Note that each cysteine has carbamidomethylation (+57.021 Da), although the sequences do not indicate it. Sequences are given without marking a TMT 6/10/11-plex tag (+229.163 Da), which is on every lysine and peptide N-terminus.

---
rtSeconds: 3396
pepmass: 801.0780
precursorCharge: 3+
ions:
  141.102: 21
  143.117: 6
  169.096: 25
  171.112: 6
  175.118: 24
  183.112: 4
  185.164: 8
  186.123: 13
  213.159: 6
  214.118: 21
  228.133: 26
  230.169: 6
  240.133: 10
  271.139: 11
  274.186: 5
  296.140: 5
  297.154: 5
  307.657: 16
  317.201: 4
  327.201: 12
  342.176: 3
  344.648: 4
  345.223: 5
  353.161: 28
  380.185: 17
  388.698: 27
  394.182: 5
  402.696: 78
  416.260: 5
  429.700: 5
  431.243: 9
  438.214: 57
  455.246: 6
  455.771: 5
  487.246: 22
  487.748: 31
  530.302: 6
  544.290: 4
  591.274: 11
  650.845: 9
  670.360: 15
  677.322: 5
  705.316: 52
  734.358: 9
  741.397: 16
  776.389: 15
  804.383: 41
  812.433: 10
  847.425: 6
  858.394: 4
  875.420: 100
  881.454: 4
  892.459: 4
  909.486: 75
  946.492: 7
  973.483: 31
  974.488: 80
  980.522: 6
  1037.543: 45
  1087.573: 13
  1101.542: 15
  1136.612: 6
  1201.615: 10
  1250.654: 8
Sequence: SNCNVAVINVGAPAAGM(+15.99)NAAVR
Estimated probability: 99%
Close rivals: none close
Formula: C96[13C]4H170N31[15N]O32S2 | Intensity explained: 64% | Backbone bonds with an ion: 17 of 21 | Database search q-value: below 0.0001 | Protein's organism: Mus musculus
Fragment annotation: b6 = 875.42; b7 = 974.49; y10-CH4SO = 909.49; b4 = 705.32; y12-CH4SO = 1037.54; b5 = 804.38; y10 = 973.48; int VGA = 228.13; y1 = 175.12; y10++ = 487.25; y8-CH4SO = 741.40; y12 = 1101.54; a5 = 776.39; y7-CH4SO = 670.36; b8 = 1087.57; int VIN = 327.20; b3 = 591.27; int NVG = 271.14; y9-CH4SO = 812.43; int APA = 240.13; b9 = 1201.62; b2 = 431.24; y7 = 734.36; y14-CH4SO = 1250.65; a7 = 946.49; intact tag = 230.17; y5 = 530.30; y11-CH4SO = 980.52; y10-CH4SO++ = 455.25; y13-CH4SO = 1136.61; a6 = 847.43; y3 = 345.22; y4 = 416.26; a4 = 677.32; int GAPA = 297.15; y2 = 274.19; b1 = 317.20; b6-NH3 = 858.39; int NVGA = 342.18

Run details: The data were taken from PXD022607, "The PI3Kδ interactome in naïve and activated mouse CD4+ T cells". The sample material stems from Mus musculus. Recorded for this sample: material: CD4+ T cell blasts; extract: streptavidin affinity purification; mixed: p110δ-AviTag vs control pull-down, unstimulated vs TCR-stimulated. The digesting enzyme was trypsin. Instrument: Q Exactive Plus, HCD.